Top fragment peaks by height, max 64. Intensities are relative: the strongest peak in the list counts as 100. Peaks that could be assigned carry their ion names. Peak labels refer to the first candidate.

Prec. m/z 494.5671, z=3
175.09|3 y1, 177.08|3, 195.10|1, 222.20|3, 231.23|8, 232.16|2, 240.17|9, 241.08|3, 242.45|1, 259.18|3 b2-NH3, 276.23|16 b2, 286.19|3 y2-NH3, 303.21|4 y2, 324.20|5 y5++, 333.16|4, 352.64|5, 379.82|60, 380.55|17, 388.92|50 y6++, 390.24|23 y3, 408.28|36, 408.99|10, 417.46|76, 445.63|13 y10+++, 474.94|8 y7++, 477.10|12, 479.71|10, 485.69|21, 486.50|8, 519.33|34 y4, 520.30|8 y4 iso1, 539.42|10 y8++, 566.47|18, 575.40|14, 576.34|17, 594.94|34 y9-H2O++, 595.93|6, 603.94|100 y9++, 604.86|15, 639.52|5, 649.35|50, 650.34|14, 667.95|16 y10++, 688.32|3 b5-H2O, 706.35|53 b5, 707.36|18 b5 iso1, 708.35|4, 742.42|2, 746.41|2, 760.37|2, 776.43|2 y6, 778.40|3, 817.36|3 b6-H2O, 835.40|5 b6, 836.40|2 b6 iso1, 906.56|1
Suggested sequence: FKEED[Carbamidomethyl]EKESQR (55%) or FKEE[Carbamidomethyl]DEKESQR (5%) or another sequence or form (40%)
Same sequence; the site is what is uncertain.

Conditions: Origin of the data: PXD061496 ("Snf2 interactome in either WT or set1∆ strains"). Taxon: Saccharomyces cerevisiae. Cleavage enzyme: trypsin. Tandem mass spectra were obtained on Orbitrap Fusion. Fragments were measured at unit resolution, so match them within 0.5 m/z.